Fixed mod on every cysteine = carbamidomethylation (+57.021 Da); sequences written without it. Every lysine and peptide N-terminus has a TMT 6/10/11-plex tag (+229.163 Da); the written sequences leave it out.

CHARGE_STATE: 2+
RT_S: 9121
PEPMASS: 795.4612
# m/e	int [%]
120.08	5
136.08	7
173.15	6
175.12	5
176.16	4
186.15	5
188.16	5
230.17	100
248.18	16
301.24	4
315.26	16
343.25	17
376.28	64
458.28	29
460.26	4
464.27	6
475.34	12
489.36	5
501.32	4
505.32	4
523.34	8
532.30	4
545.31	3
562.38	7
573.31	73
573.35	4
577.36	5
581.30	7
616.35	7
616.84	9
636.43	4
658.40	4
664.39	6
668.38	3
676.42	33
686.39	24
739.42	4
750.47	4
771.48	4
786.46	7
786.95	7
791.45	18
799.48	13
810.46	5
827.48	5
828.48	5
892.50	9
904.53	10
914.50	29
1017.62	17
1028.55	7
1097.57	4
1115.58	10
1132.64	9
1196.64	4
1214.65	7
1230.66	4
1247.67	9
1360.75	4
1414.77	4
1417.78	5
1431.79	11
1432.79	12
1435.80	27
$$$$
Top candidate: IDDLIDNSVK
How sure: 99%
Not ruled out: n/a
PTMs: only the fixed ones
Calculated mass: 1588.9078 Da
Explained intensity: 70%
Bond coverage: 9 of 9
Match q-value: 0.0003
Precursor neutral mass: 1588.908 Da
Residues the ladder does not order: none
Ions assigned: 376.28 = y1 +K; 475.34 = y2 +V; 562.38 = y3 +S; 676.42 = y4 +N; 791.45 = y5 +D; 904.53 = y6 +I; 1017.62 = y7 +L; 1132.64 = y8 +D; 1247.67 = y9 +D; 343.25 = b1 +I; 458.28 = b2 +D; 573.31 = b3 +D; 686.39 = b4 +L; 799.48 = b5 +I; 914.50 = b6 +D; 1028.55 = b7 +N; 1115.58 = b8 +S; 1214.65 = b9 +V; 668.38 = b4-18; 1097.57 = b8-18; 1196.64 = b9-18; 315.26 = a1; 545.31 = a3; 658.40 = a4; 771.48 = a5; 786.46 = prec-18^2; 786.95 = prec-17^2; 230.17 = whole tag

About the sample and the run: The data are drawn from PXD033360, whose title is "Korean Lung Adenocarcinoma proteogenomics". The sample was sourced from Homo sapiens. Recorded for this sample: material: lung tissue; clinical group: never-smoker lung adenocarcinoma without EGFR or ALK alteration; extract: tryptic peptides, high-pH reversed-phase fraction, global proteome; fraction: 10. The proteins were cleaved with trypsin. Precursors were fragmented using HCD; instrument: Q Exactive.